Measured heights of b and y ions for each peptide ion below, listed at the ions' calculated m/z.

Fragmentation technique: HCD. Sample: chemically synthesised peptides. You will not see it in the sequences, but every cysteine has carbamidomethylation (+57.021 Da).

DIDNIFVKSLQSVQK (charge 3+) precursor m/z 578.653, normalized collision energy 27
147.11 3 y1
229.12 12 b2
275.17 2 y2
344.15 2 b3
458.19 3 b4
459.27 5 y8^2
461.27 3 y4
508.81 3 y9^2
571.27 2 b5
582.34 21 y10^2
589.33 4 y5
638.88 6 y11^2
695.91 13 y12^2
702.41 2 y6
753.42 100 y13^2
789.45 6 y7
917.54 5 y8
1016.61 2 y9
1163.68 2 y10

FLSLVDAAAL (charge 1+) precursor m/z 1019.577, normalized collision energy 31
261.16 60 b2
348.19 100 b3
461.28 33 b4
675.37 17 b6
746.41 21 b7
817.45 19 b8
888.48 45 b9

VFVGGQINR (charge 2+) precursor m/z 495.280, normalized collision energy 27
175.12 1 y1
247.14 69 b2
289.16 3 y2
346.21 4 b3
372.21 16 y7^2
402.25 3 y3
403.23 1 b4
445.75 5 y8^2
530.30 3 y4
587.33 13 y5
644.35 88 y6
743.42 100 y7
890.48 10 y8

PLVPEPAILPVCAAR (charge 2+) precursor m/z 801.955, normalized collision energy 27
211.14 65 b2
310.21 43 b3
407.27 2 b4
534.31 40 y10^2
536.31 7 b5
598.83 1 y11^2
647.35 44 y12^2
673.35 21 y6
696.89 18 y13^2
786.43 13 y7
817.48 1 b8
899.51 6 y8
930.57 2 b9
970.55 2 y9
1067.60 40 y10
1196.65 4 y11
1293.70 100 y12
1392.77 4 y13

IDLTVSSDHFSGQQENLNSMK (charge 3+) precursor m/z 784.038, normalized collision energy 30
147.11 28 y1
229.12 100 b2
278.15 6 y2
342.20 8 b3
365.19 26 y3
443.25 9 b4
479.23 32 y4
592.31 10 y5
706.36 18 y6
760.35 21 y13^2
835.40 25 y7
861.38 11 y15^2
904.90 84 y16^2
954.43 61 y17^2
963.46 17 y8
1004.96 59 y18^2
1061.50 39 y19^2
1119.01 40 y20^2
1148.54 23 y10
1235.57 41 y11
1382.64 18 y12

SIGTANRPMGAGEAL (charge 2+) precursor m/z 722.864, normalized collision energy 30
132.10 30 y1
201.12 64 b2
203.14 76 y2
258.14 23 b3
359.19 16 b4
389.20 5 y4
517.26 9 y6
528.77 8 b11^2
621.80 23 b13^2
648.30 18 y7
657.32 23 b14^2
700.37 44 b7
745.35 29 y8
901.46 13 y9
928.47 23 b9
985.49 19 b10
1015.50 36 y10
1056.53 33 b11
1086.54 37 y11
1187.58 11 y12
1242.59 48 b13
1244.61 100 y13
1313.63 13 b14

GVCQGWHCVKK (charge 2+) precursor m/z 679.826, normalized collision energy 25
147.11 19 y1
157.10 7 b2
275.21 20 y2
317.13 18 b3
374.28 5 y3
445.19 3 b4
493.19 1 b8^2
502.21 4 b5
521.77 3 y8^2
534.31 21 y4
601.78 100 y9^2
606.77 9 b10^2
651.32 4 y10^2
671.37 10 y5
688.29 6 b6
825.35 15 b7
857.45 10 y6
914.47 33 y7
985.38 9 b8
1042.53 15 y8
1084.45 34 b9
1202.56 10 y9
1212.54 15 b10

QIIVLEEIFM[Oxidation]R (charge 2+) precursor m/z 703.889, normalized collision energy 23
175.12 10 y1
242.15 62 b2
322.15 12 y2
355.23 42 b3
454.30 34 b4
469.22 37 y3
477.24 6 y7^2
526.78 14 y8^2
567.39 16 b5
582.31 22 y4
583.32 17 y9^2
639.86 1 y10^2
696.43 7 b6
711.35 48 y5
825.47 8 b7
840.39 86 y6
938.56 6 b8
953.48 100 y7
1052.54 67 y8
1085.62 2 b9
1165.63 76 y9
1232.66 2 b10
1278.71 1 y10

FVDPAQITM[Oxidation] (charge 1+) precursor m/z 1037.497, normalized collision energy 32
166.05 34 y1
247.14 15 b2
267.10 100 y2
362.17 63 b3
380.18 20 y3
459.22 17 b4
508.24 26 y4
530.26 38 b5
658.32 77 b6
676.33 52 y6
771.40 35 b7
791.36 3 y7
872.45 4 b8

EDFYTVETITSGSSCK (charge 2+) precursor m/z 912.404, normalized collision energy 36
147.11 9 y1
245.08 100 b2
307.14 40 y2
392.15 31 b3
394.18 70 y3
481.21 22 y4
538.23 52 y5
625.26 60 y6
726.31 74 y7
839.39 22 y8
940.44 34 y9
1069.48 38 y10
1168.55 24 y11
1269.60 25 y12

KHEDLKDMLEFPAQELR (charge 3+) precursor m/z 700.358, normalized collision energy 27
266.16 8 b2
288.20 16 y2
357.20 32 y6^2
430.73 16 y7^2
499.24 12 b8^2
510.23 8 b4
545.30 4 y4
555.78 20 b9^2
616.34 12 y5
620.31 24 b10^2
623.31 8 b5
693.84 36 b11^2
713.39 100 y6
751.41 8 b6
860.46 36 y7
917.46 12 y15^2
985.99 20 y16^2
989.51 24 y8
1102.59 8 y9

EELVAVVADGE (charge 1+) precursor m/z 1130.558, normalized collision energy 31
259.09 34 b2
320.11 10 y3
372.18 58 b3
391.15 11 y4
471.24 35 b4
490.21 10 y5
542.28 100 b5
589.28 7 y6
641.35 62 b6
740.42 11 b7